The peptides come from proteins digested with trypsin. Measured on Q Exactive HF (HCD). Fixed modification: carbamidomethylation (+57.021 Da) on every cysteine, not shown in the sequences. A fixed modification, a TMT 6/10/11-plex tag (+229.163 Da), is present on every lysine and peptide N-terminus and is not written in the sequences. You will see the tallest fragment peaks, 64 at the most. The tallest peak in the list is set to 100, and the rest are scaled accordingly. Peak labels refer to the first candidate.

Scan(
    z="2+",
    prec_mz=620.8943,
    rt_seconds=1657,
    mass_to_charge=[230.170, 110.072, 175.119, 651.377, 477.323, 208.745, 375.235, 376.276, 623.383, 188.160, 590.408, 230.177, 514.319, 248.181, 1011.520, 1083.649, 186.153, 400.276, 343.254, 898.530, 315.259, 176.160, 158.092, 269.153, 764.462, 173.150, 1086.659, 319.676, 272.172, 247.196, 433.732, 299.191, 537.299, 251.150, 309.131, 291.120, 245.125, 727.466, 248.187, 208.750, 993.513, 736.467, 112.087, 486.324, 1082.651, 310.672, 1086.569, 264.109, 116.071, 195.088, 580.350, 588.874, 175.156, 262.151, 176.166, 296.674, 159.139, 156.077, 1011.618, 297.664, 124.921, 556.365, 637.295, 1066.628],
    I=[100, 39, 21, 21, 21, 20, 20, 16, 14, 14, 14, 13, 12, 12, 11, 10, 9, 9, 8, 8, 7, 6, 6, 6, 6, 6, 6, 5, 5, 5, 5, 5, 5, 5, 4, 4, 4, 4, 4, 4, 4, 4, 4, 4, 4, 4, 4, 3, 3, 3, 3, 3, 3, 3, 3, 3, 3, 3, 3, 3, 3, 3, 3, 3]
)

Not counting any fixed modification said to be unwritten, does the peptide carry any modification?
Nope.

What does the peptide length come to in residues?
Length: 7 residues.

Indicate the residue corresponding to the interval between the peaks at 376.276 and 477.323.
Between the peaks lies a gap of 101.047, matching threonine (T), for which the residue mass is 101.048.

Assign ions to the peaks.
y1 = 376.276 | y2 = 477.323 | y3 = 590.408 | y4 = 727.466 | y6 = 898.530 | b1 = 343.254 | b2 = 400.276 | b3 = 514.319 | b4 = 651.377 | b5 = 764.462 | a1 = 315.259 | a3 = 486.324 | a4 = 623.383 | a5 = 736.467 | int GNH = 309.131 | imm. H = 110.072 | intact tag = 230.170

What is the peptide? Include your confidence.
1. IGNHITK	99%